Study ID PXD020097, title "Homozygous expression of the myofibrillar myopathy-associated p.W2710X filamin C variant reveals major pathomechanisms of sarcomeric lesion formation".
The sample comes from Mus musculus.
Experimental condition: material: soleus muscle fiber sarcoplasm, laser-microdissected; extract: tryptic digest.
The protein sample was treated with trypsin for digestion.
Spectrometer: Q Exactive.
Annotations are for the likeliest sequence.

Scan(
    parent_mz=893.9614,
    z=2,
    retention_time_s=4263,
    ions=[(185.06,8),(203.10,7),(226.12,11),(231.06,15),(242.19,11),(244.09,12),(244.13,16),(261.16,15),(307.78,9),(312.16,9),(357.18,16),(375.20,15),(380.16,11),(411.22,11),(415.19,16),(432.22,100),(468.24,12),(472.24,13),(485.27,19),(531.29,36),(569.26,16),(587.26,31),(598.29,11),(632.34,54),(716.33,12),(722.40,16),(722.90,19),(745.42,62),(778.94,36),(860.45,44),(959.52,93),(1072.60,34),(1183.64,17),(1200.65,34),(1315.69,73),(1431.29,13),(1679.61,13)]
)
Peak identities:
- 261.16: y_2 +NK
- 375.20: y_3 +N
- 432.22: y_4 +G
- 531.29: y_5 +V
- 632.34: y_6 +T
- 745.42: y_7 +L
- 860.45: y_8 +D
- 959.52: y_9 +V
- 1072.60: y_10 +I
- 1200.65: y_11 +Q
- 1315.69: y_12 +D
- 722.40: y_13 2+ +K
- 778.94: y_14 2+ +L
- 231.06: b_2 +DD
- 472.24: b_4 +LK
- 587.26: b_5 +D
- 244.13: y_2-NH3
- 415.19: y_4-NH3
- 1183.64: y_11-NH3
- 569.26: b_5-H2O
- 242.19: int LK
- 244.09: int DQ
- 357.18: int DQI
- 485.27: int LKDQ
- 722.90: y_13 2+ iso1
Peptide candidates:
- DDLKDQIVDLTVGNNK	secure, 99%
Elemental formula: C75H127N21O29
Calculated mass: 1785.9109 Da
Matched intensity: 86%
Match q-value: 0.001
Stretches of unproven order: N15-K16